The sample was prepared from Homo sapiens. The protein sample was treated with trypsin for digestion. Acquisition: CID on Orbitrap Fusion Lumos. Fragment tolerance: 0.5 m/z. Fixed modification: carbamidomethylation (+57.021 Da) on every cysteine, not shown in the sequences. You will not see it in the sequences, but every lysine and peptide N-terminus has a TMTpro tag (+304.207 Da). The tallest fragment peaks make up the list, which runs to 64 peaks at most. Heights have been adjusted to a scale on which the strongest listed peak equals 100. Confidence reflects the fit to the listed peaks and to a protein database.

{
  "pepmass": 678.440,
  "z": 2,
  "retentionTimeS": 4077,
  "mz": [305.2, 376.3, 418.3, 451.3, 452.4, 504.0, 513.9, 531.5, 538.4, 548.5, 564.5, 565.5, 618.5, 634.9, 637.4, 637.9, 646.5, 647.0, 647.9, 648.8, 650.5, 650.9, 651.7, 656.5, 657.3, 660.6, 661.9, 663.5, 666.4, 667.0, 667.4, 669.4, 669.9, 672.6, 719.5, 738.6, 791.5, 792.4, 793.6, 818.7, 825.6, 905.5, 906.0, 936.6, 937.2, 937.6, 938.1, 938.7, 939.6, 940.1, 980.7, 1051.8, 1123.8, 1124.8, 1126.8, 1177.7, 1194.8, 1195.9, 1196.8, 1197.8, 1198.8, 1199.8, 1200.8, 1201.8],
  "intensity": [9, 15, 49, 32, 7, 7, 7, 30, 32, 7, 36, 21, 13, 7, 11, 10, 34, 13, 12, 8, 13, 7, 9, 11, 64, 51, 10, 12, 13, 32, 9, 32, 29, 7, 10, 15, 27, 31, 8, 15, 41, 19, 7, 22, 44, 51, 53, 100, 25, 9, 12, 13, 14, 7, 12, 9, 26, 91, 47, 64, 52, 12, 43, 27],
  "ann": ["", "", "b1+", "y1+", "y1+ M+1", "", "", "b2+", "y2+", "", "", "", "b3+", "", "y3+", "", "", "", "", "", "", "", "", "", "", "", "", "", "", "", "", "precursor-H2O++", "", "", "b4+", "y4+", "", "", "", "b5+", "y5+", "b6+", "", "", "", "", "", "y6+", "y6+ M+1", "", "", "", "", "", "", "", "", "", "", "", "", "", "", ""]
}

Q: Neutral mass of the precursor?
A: Take the m/z, subtract 1.00728, multiply what remains by 2, and you get 1354.865 Da.

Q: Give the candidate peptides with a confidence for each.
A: LISTVSK
Estimated probability: 98%
Other contenders: nothing close

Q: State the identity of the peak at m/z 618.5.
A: The peak at m/z 618.5 belongs to b3+, i.e. the first 3 residues (LIS), charge 1+.

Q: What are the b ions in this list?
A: b1, b2, b3, b4, b5 and b6.